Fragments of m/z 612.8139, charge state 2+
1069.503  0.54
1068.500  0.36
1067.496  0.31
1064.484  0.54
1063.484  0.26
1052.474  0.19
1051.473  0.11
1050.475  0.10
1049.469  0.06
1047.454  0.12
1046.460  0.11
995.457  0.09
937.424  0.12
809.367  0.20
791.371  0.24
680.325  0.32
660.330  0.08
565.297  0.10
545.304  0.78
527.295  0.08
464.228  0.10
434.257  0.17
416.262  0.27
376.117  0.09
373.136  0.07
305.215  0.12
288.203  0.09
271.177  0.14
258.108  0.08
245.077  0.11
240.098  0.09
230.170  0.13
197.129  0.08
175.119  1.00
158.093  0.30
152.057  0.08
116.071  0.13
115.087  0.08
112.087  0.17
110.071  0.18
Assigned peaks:
112.09: R-NH3 immonium
158.09: y1-NH3
175.12: y1
240.10: int. EQ-H2O
245.08: int. DE
258.11: int. EQ
271.18: y2-NH3
288.20: y2
305.22: intact tag
373.14: int. DEQ
376.12: int. MDE
416.26: y3
434.26: b1
527.30: y4-H2O
545.30: y4
565.30: b2
660.33: y5
680.33: b3
791.37: y6
809.37: b4
937.42: b5
Best match: [TMTpro]-EMDEQIR
Reliability: near certain, 99%
Could also be: none close
PTMs: a TMTpro tag on the N-terminus; Formula: C44[13C]7H86N12[15N]2O18S; Bonds covered: 6 of 6; Observed mass: 1223.613 Da

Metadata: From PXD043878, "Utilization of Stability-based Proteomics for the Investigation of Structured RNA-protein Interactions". Sample: Homo sapiens. Sample conditions: strain: LNCaP; material: nuclear lysate. The peptides result from digestion with trypsin. Fragmentation by HCD; spectra measured on Orbitrap Exploris 480.